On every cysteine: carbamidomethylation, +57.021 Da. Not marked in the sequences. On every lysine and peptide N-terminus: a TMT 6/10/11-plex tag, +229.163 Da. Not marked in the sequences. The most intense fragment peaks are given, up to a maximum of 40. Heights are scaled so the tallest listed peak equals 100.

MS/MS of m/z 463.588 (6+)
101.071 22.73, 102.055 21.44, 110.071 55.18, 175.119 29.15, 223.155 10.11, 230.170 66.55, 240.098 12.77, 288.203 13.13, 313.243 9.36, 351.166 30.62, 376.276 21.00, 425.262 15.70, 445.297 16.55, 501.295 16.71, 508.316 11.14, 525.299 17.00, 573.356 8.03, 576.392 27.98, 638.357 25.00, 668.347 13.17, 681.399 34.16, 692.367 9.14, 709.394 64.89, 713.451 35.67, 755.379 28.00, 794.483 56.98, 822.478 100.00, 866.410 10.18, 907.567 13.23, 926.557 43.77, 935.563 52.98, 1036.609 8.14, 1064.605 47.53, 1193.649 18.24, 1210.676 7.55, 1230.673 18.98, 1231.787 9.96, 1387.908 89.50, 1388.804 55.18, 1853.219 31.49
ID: RDHALLEEQSKQQSNEHLR, 0.99
Modified residues: only the fixed ones | Intensity explained: 63% | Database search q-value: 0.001 | From protein: Alpha-actinin-4 (ACTN4, O43707) | Location: 633-651
Peak identities: Imm-Q (101.071) | Imm-E (102.055) | Imm-H (110.071) | y_1 (175.119) | intact tag (230.170) | y_2 (288.203) | y_3 (425.262) | internal SK (445.297) | b_2 (501.295) | internal QSK (573.356) | b_3 (638.357) | y_5 (668.347) | a_4 (681.399) | b_4-NH3 (692.367) | b_4 (709.394) | y_6 (755.379) | a_5 (794.483) | b_5 (822.478) | y_7-NH3 (866.410) | a_6 (907.567) | b_6 (935.563) | a_7 (1036.609) | b_7 (1064.605) | b_8 (1193.649)

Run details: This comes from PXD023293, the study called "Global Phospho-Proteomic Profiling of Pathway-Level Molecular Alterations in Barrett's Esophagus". Source organism: Homo sapiens. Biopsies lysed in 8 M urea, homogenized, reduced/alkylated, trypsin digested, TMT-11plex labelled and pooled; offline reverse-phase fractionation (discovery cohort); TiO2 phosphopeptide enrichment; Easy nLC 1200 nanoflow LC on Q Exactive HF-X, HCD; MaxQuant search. Conditions of this sample: material: esophageal biopsy; multiplexed: Barrett's esophagus, paired adjacent normal and non-Barrett's control biopsies. Cleaved with trypsin. The instrument used was Q Exactive HF-X. Fragments with a clear isotope pattern were recalculated as singly charged ions.